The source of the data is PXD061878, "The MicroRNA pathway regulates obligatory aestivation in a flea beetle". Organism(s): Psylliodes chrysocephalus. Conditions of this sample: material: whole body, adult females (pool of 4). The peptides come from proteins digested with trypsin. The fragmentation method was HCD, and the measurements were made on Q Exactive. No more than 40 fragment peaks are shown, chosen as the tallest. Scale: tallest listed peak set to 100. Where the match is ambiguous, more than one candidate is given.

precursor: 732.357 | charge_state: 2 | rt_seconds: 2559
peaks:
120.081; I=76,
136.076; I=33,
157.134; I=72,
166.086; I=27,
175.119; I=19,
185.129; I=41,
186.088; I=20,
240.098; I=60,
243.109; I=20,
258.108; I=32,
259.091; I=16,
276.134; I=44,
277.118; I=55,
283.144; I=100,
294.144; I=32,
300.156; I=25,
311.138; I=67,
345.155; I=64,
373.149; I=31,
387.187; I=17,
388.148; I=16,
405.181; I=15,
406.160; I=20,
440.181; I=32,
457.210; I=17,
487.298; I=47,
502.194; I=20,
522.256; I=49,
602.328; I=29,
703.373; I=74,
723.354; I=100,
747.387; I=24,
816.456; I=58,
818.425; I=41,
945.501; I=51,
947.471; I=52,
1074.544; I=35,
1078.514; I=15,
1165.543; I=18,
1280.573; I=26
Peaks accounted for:
| m/z | ion |
|---|---|
| 120.081 | imm. F |
| 175.119 | y1 |
| 186.088 | b2 |
| 243.109 | b3 |
| 373.149 | b4-NH3 |
| 388.148 | internal FEE-H2O |
| 406.160 | internal FEE |
| 487.298 | y4 |
| 502.194 | b5-NH3 |
| 602.328 | y5 |
| 703.373 | y6 |
| 723.354 | precursor-H2O^2 |
| 816.456 | y7 |
| 945.501 | y8 |
| 1074.544 | y9 |
Best candidate: QGGFEELTDAQIR (0.99)
Mods: none
Chemical formula: C62H98N18O23
Backbone bonds with an ion: 9 of 12
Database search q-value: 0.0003